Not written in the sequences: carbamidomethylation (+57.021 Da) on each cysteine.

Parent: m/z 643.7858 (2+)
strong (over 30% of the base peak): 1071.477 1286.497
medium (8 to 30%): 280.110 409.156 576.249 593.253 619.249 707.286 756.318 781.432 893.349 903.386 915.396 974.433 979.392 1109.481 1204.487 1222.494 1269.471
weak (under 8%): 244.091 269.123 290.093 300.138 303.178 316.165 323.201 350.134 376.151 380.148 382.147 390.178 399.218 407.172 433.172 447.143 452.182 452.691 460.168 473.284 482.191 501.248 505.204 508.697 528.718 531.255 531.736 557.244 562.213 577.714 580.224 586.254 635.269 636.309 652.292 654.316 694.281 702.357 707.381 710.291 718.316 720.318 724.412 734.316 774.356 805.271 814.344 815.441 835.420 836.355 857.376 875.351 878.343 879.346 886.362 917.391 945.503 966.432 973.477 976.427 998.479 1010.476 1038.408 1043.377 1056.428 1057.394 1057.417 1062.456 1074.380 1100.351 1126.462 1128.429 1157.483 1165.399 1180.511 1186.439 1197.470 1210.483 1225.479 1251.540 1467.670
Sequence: SQPAFYDSSER - 99%
Modifications: none; Chemical formula: C55H79N15O21; Calculated mass: 1285.5575 Da; Precursor mass error: -0.3 ppm; Protein: Synaptopodin-2 (SYNPO2, Q9UMS6); Position in protein: 656-666; Taxon: Homo sapiens; Precursor neutral mass: 1285.557 Da; Peptide ends: one end was not made by the enzyme
Peak identities: int PAF at 316.165; b5 at 531.255; y5 at 593.253; precursor-NH3++ at 635.269; y6 at 756.318; b8-NH3 at 879.346; y7-NH3 at 886.362; y7 at 903.386; y9 at 1071.477

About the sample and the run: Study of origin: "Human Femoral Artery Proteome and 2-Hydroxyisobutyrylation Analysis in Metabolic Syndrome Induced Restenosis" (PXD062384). Taxonomy: Homo sapiens. Proteins were proteolysed with trypsin. Data acquired on timsTOF Pro. Where isotope peaks gave a fragment's charge, it was converted to its singly charged m/z.